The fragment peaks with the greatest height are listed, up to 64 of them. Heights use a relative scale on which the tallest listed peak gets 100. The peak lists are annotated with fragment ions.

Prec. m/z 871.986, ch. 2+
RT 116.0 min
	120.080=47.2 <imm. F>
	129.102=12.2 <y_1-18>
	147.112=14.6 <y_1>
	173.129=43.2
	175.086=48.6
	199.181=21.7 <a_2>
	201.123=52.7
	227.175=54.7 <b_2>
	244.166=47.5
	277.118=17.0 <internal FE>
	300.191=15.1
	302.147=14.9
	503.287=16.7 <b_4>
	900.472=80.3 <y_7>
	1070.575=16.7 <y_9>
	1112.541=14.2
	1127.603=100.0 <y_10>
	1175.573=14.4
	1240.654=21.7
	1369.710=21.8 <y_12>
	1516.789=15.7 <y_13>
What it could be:
1) LLFELGGIPERELEK (99%)
Modifications: none | Chemical formula: C80H131N19O24 | Matched intensity: 61% | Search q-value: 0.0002 | Neutral mass: 1741.957 Da | Order not shown by the fragments: G7-I8, P9-E14

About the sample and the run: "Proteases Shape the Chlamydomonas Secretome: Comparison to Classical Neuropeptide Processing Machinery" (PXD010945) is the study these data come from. This one is from Chlamydomonas reinhardtii. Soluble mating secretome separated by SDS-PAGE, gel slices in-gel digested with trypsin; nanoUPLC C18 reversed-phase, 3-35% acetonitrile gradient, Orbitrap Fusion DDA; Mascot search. Conditions of this sample: material: soluble secretome of mating gametes; extract: SDS-PAGE gel slice, tryptic digest. Cleaved with trypsin. Instrument | Orbitrap Fusion.